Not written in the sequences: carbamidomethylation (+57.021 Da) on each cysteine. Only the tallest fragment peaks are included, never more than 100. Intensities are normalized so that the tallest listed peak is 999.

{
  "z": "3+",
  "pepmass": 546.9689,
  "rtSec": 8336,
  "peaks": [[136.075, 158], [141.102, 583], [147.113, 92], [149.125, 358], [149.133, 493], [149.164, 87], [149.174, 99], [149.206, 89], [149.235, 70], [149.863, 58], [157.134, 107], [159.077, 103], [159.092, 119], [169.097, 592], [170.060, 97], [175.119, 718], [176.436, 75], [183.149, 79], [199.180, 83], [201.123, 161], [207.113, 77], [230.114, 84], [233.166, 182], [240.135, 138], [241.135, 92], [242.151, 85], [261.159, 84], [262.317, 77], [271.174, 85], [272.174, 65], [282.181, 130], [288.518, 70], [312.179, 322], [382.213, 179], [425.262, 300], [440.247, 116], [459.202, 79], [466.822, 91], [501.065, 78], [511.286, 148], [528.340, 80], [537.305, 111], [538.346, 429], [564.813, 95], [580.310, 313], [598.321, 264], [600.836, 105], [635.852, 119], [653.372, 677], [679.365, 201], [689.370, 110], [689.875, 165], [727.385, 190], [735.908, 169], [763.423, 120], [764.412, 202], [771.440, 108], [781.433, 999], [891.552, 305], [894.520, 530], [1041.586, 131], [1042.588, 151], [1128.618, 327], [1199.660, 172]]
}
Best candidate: PAISAASFLQDLIHR (99%)
Calculated monoisotopic mass: 1637.8889 Da
Mass error: -2.5 ppm
Bond coverage: 13 of 14
Specificity: one end was not made by the enzyme
Stretches of unproven order: P1-A2
Annotated peaks: y1+ = 175.119; y2+ = 312.179; y3+ = 425.262; y4+ = 538.346; y5+ = 653.372; y6+ = 781.433; y7+ = 894.520; y8+ = 1041.586; y9+ = 1128.618; y9++ = 564.813; y10+ = 1199.660; y11++ = 635.852; y12++ = 679.365; y13++ = 735.908; b2+ = 169.097; b3+ = 282.181; b5+ = 440.247; b6+ = 511.286; b7+ = 598.321; y6-H2O+ = 763.423; y6-NH3+ = 764.412; y6-H2O++ = 382.213; b7-H2O+ = 580.310; b8-H2O+ = 727.385; a2+ = 141.102; int SA = 159.077; int IS = 201.123; int SAA = 230.114; int FL-CO = 233.166; int LQ = 242.151; int FL = 261.159; y8+ isotope = 1042.588

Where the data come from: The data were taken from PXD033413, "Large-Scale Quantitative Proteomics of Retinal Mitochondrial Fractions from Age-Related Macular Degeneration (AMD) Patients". The sample analysed here came from Homo sapiens. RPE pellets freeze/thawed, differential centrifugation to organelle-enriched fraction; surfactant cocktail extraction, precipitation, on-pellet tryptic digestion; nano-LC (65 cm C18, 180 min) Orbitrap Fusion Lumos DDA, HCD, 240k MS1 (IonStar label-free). The protein sample was treated with trypsin for digestion. Mass spectrometer used: Orbitrap Fusion Lumos.